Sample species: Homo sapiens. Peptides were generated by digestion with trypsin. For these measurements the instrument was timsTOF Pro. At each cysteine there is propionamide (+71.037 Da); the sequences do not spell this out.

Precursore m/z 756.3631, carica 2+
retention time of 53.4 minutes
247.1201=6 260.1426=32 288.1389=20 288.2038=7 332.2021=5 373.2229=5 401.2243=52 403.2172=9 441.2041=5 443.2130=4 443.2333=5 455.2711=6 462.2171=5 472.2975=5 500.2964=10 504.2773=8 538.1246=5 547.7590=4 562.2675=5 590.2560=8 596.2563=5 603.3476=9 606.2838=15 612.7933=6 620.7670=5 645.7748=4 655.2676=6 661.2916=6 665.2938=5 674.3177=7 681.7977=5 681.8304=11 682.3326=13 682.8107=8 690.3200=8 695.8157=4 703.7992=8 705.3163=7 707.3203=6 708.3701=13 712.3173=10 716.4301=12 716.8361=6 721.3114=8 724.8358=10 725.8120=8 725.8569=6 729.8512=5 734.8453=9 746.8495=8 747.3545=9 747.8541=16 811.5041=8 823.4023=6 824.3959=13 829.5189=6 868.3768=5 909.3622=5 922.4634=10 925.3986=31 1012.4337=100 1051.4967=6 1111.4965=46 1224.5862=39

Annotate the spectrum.
606.2838 y5, 721.3114 y6, 868.3768 y7, 925.3986 y8, 1012.4337 y9, 1111.4965 y10, 1224.5862 y11, 612.7933 y11++, 288.1389 b2, 401.2243 b3, 500.2964 b4, 260.1426 a2, 373.2229 a3, 472.2975 a4, 747.3545 precursor-H2O++, 747.8541 precursor-NH3++

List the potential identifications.
CLLVSGFDSQSER [99%]

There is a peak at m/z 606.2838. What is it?
m/z 606.2838, ion y5, the last 5 residues (SQSER), charge 1+.

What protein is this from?
Coronin-7 (CORO7, P57737), residues 695 to 707.

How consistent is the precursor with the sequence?
Error in ppm: +2.0 (calculated m/z 756.3616).